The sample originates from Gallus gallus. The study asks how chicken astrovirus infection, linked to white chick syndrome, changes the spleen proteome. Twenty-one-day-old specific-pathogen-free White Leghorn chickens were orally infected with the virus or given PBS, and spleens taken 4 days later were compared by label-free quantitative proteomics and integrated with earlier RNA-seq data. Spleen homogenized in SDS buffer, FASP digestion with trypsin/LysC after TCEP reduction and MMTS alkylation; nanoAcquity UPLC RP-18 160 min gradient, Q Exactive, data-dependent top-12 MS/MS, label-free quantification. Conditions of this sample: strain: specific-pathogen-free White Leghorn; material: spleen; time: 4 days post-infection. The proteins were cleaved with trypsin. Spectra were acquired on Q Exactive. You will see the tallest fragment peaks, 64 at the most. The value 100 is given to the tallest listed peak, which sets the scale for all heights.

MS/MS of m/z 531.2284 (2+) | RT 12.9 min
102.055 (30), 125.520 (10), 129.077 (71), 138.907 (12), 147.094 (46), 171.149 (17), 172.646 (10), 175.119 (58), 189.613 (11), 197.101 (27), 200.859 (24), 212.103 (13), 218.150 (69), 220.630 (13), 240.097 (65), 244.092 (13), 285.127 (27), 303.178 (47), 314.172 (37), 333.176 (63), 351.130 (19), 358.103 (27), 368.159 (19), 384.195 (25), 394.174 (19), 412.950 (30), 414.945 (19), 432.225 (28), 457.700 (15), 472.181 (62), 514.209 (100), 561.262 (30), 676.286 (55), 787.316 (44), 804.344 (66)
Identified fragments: y1 (175.119); y2 (303.178); y3 (432.225); y4 (561.262); y5 (676.286); y6 (804.344); y6-NH3 (787.316); y7-H2O^2 (457.700); b2-H2O (240.097); b3-H2O (368.159); a1 (102.055)
Best match: EQQDEEQR
Estimated probability: 0.99
Modifications: none; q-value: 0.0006; Neutral mass: 1060.442 Da; Residues the ladder does not order: E1-Q2